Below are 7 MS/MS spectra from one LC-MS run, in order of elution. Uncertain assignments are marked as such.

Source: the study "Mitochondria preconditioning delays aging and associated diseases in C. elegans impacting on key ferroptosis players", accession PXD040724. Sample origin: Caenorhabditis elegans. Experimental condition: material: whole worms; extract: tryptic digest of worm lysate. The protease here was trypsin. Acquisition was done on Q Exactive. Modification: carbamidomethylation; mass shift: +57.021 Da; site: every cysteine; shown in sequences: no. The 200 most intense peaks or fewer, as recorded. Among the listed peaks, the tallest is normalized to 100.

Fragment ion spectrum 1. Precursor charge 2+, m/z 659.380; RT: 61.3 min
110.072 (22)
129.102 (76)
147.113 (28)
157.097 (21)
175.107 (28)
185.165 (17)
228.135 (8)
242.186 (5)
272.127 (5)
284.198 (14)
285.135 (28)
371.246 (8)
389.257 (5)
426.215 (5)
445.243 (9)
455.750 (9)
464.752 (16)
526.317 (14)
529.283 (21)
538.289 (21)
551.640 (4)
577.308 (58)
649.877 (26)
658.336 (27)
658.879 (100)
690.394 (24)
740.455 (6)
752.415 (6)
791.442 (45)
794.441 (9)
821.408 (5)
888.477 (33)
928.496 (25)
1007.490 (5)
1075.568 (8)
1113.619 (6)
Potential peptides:
1) KLFHTIPFGTR as its M+1 isotope [99%]
Chemical formula: C63H97N17O14
Bond coverage: 5 of 10
Observed mass: 1316.745 Da (M+1 peak)
Peak assignments: y5 577.308, y6 690.394, y7 791.442, y8 928.496, y8++ 464.752, y9 1075.568, y9++ 538.289, b2 242.186, b3 389.257, b4 526.317, b6 740.455, y8-H2O++ 455.750, y9-H2O++ 529.283, b3-H2O 371.246, precursor-H2O++ 649.877, precursor++ 658.879, int FH 285.135, H immonium 110.072

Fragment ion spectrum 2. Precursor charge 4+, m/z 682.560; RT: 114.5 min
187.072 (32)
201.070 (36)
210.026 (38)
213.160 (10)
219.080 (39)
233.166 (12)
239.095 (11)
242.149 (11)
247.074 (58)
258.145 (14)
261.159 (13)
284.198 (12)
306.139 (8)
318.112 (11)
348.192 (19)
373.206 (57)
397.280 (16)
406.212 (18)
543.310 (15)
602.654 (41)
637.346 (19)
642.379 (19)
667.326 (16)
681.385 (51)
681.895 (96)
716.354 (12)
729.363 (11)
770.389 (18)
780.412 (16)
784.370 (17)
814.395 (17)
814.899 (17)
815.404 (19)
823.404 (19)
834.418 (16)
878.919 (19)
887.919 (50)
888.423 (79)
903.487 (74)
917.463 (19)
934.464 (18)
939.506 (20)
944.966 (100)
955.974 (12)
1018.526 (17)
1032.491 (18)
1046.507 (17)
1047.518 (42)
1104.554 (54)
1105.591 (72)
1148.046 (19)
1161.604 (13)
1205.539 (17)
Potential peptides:
1) MDADSDGFIEENELKDHINFMQK as its M+1 isotope [98%]
Chemical formula: C116H176N30O42S2
Bond coverage: 11 of 22
Observed mass: 2726.211 Da (M+1 peak)
Peak assignments: y3 406.212, y5 667.326, y6 780.412, y7 917.463, y8 1032.491, y10++ 637.346, y13++ 823.404, y14++ 887.919, y17++ 1046.507, b2 247.074, b3 318.112, y2-NH3 258.145, y13-H2O++ 814.395, y14-H2O++ 878.919, a2 219.080, y13-H2O++ isotope 814.899, y13-H2O++ 2nd isotope 815.404, y14++ isotope 888.423

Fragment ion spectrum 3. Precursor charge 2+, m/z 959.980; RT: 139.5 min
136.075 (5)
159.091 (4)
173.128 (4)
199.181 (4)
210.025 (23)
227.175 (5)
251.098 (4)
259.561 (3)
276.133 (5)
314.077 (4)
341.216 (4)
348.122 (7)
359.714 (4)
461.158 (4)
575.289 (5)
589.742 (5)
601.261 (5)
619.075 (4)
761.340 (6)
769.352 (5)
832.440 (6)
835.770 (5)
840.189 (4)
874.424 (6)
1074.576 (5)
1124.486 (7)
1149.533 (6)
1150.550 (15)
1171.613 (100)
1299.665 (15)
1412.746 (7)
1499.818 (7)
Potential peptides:
1) TDMASLQPLENAEMVIR as its M+1 isotope [90%]
Chemical formula: C80H136N22O28S2
Bond coverage: 7 of 16
Observed mass: 1917.945 Da (M+1 peak)
Peak assignments: y7 832.440, y9 1074.576, y10 1171.613, y11 1299.665, y12 1412.746, y13 1499.818, b3 348.122, b6-H2O 601.261

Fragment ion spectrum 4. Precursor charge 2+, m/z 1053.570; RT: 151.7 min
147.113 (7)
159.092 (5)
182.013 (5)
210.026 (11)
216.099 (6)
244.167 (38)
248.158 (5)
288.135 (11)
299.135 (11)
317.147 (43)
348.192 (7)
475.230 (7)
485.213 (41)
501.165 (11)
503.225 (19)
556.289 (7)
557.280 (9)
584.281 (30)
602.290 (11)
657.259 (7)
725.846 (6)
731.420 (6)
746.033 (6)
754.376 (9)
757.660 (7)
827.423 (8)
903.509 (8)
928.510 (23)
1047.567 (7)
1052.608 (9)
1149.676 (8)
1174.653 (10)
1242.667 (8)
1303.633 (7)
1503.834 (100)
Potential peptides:
1) TNTWVPVSAFVTGTSITVPK as its M+1 isotope [90%]
Chemical formula: C97H153N23O29
Bond coverage: 7 of 19
Observed mass: 2105.125 Da (M+1 peak)
Peak assignments: y1 147.113, y2 244.167, y9 903.509, y15 1503.834, b2 216.099, b3 317.147, b4 503.225, b5 602.290, b3-H2O 299.135, b4-H2O 485.213, b5-H2O 584.281, a4 475.230, int TW 288.135, int FVT 348.192, W immonium 159.092

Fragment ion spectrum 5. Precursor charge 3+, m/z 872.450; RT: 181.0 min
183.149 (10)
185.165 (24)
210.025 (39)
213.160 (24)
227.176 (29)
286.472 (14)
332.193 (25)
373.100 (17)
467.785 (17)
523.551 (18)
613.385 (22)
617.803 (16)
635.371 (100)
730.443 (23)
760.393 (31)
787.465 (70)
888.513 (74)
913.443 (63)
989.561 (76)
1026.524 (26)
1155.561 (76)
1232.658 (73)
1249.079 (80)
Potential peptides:
1) SLHEIFDAIEVQGWTTGTIDILR as its M+1 isotope [70%]
2) SLHEIFDAIEVQ[Deamidated]GWTTGTIDILR [20%]
Observed mass: 2614.328 Da (M+1 peak)
Peak assignments (top candidate): y6 730.443, y7 787.465, y8 888.513, y9 989.561, y11 1232.658, b8 913.443, b9 1026.524, b10 1155.561, int IL 227.176

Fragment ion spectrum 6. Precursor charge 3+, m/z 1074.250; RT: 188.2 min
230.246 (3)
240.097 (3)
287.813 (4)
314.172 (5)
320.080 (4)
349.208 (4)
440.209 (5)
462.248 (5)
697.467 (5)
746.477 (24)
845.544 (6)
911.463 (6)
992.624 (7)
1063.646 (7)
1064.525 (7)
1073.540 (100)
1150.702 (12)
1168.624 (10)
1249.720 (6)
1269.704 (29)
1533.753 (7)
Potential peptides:
1) VIVELIRDTETPMSQEEVSAFVPYLLLK as its M+1 isotope [60%]
2) none of these [40%]
Observed mass: 3219.728 Da (M+1 peak)
Peak assignments: y6 746.477, y7 845.544, y8 992.624, y9 1063.646, y10 1150.702, b11 1269.704

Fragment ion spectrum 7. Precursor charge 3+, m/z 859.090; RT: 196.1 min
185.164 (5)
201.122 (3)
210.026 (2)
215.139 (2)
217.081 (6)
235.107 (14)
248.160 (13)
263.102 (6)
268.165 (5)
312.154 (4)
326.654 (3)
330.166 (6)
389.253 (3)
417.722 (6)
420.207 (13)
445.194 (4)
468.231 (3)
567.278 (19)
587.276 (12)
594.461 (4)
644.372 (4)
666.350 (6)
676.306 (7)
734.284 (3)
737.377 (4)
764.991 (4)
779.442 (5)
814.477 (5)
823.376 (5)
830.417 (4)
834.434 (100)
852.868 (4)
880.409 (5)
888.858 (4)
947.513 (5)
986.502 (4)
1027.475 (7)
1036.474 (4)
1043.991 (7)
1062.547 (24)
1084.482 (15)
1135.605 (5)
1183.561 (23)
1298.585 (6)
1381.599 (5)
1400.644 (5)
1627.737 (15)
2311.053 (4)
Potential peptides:
1) DFLYHFGFGVDTLDIPAVFGDTK as its M+1 isotope [99%]
Chemical formula: C123H172N26O35
Bond coverage: 16 of 22
Observed mass: 2574.248 Da (M+1 peak)
Peak assignments: y2 248.160, y4 420.207, y5 567.278, y6 666.350, y7 737.377, y8 834.434, y8++ 417.722, y9 947.513, y10 1062.547, b2 263.102, b5 676.306, b6 823.376, b7 880.409, b8 1027.475, b9 1084.482, b10 1183.561, b11 1298.585, b14 1627.737, b12-H2O 1381.599, a2 235.107, int TL 215.139, int DT 217.081, int PAV 268.165, int DTL-H2O 312.154, int DTL 330.166, int DTLD 445.194